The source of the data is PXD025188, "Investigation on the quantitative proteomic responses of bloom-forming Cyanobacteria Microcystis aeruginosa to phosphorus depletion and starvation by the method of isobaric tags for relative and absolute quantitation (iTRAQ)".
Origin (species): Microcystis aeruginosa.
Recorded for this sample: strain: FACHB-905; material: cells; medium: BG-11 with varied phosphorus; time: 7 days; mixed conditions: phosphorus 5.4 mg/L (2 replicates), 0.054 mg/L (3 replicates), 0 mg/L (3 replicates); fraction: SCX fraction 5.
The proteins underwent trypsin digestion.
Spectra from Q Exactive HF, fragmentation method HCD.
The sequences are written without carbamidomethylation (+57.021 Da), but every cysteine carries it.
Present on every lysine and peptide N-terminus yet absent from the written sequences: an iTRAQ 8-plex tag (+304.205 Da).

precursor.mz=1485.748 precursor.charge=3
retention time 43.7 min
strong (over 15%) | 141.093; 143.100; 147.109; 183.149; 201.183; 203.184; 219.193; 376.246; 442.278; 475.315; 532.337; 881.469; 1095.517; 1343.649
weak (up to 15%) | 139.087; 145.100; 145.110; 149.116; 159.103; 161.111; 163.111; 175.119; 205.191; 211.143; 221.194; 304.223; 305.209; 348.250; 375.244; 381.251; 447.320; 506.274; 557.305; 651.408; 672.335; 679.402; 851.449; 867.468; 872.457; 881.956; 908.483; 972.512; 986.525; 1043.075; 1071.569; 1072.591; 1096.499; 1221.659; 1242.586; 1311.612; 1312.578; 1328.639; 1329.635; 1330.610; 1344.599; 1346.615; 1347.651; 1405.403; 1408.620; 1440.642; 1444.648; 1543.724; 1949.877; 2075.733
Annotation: y1+ +R = 175.119; y4+ +LAM[Oxidation] = 506.274; b1+ +A = 376.246; b2+ +V = 475.315; b3+ +G = 532.337; b4+ +F = 679.402; b6+ +GD = 851.449; b8+ +ED = 1095.517; b9+ +F = 1242.586; b10+ +S = 1329.635; b11++ +K = 881.469; b13++ +PI = 986.525; b14++ +I = 1043.075; b15++ +G = 1071.569; y4-CH4SO+ = 442.278; y13-CH4SO+ = 1444.648; b10-H2O+ = 1311.612; b11-H2O++ = 872.457; a1+ = 348.250; a2+ = 447.320; a4+ = 651.408; PI-CO internal = 183.149; PI internal = 211.143; intact tag = 305.209
Shortlist: {"AVGFGDEDFSKPIIGIAN[Deamidated]GFSTITPCNMGINDLAM[Oxidation]R with an M+1 precursor": "50%", "AVGFGDEDFSKPIIGIANGFSTITPCNMGINDLAM[Oxidation]R with an M+2 precursor": "25%", "AVGFGDEDFSKPIIGIANGFSTITPCNMGIN[Deamidated]DLAM[Oxidation]R with an M+1 precursor": "5%", "AVGFGDEDFSKPIIGIANGFSTITPCN[Deamidated]MGINDLAM[Oxidation]R with an M+1 precursor": "5%"}
Observed mass: 4454.222 Da (M+1 peak)